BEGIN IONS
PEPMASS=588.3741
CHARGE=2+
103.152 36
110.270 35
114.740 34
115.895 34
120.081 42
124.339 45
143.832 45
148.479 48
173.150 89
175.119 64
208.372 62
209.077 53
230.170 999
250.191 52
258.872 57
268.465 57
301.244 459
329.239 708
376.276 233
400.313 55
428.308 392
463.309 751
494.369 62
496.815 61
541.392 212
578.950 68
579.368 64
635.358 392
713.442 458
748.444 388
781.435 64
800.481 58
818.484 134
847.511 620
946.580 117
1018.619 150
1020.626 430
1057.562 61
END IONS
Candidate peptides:
1. [+229.1629]-VVLGDSK[+229.1629], 95%
Elemental formula: C47[13C]8H96N10[15N]2O15
Calculated mass: 1174.7327 Da
Precursor mass error: +0.8 ppm
Intensity explained: 75%
Cleavages seen: 5 of 6
Protein: SMCR8-C9orf72 complex subunit (SMCR8, A0A8C0R9I0)
Protein positions: 123-129
Organism: Canis lupus
Residues the ladder does not order: G4-D5
Fragment matches:
intact tag: 230.170
a1: 301.244
b1: 329.239
y1: 376.276
a2: 400.313
b2: 428.308
y2: 463.309
b3: 541.392
p-H2O++: 579.368
y4: 635.358
b5: 713.442
y5: 748.444
b6: 800.481
y6: 847.511

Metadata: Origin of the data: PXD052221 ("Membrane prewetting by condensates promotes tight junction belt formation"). The biological source of the sample is Canis lupus familiaris. Enzymatic digestion was performed using trypsin. Tandem mass spectra were obtained on Orbitrap Fusion Lumos.